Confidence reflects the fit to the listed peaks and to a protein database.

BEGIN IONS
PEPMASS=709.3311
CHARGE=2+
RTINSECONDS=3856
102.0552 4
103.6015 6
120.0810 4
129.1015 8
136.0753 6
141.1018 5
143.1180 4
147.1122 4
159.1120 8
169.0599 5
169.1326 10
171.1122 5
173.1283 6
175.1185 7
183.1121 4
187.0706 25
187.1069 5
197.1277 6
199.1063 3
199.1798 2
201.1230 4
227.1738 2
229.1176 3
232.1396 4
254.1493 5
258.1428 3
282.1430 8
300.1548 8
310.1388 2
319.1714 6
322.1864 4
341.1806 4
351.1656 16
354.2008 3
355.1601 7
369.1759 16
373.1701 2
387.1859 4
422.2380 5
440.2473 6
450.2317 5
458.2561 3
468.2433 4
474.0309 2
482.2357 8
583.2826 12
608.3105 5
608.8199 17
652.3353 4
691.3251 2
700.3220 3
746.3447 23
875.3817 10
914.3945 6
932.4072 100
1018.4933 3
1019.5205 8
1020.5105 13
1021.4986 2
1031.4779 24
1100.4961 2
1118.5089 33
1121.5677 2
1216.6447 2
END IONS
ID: EGLSVGEYTYSGR, secure, 99%
Modified residues: none | Molecular formula: C61H92N16O23 | Calculated mass: 1416.6521 Da | Precursor mass error: -3.2 ppm | Explained intensity: 67% | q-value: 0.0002 | Observed mass: 1416.648 Da | Order not fixed by the main ion series: E1-G2
Annotation: 175.1185 = y1, 232.1396 = y2, 319.1714 = y3, 482.2357 = y4, 583.2826 = y5, 746.3447 = y6, 875.3817 = y7, 932.4072 = y8, 1031.4779 = y9, 1118.5089 = y10, 187.0706 = b2, 300.1548 = b3, 387.1859 = b4, 914.3945 = y8-18, 1100.4961 = y10-18, 169.0599 = b2-18, 282.1430 = b3-18, 369.1759 = b4-18, 468.2433 = b5-18, 102.0552 = a1, 700.3220 = precursor-18^2, 143.1180 = internal GL-28, 159.1120 = internal SV-28, 171.1122 = internal GL, 173.1283 = internal LS-28, 183.1121 = internal LS-18, 187.1069 = internal SV, 201.1230 = internal LS, 258.1428 = internal GLS, 373.1701 = internal SVGE, 136.0753 = imm(Y)

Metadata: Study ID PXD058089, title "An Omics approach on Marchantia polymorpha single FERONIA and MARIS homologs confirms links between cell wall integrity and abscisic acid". The sample comes from Marchantia polymorpha. Experimental condition: run type: fraction series; material: thallus with rhizoids; pooled conditions: Tak-1, Tak-2, Mpfer-1, Mpmri-1; extract: strong cation exchange fractionation; fraction: SCX fraction 6. Proteolytic enzyme: trypsin. The spectra come from Q Exactive Plus, and fragmentation was by HCD.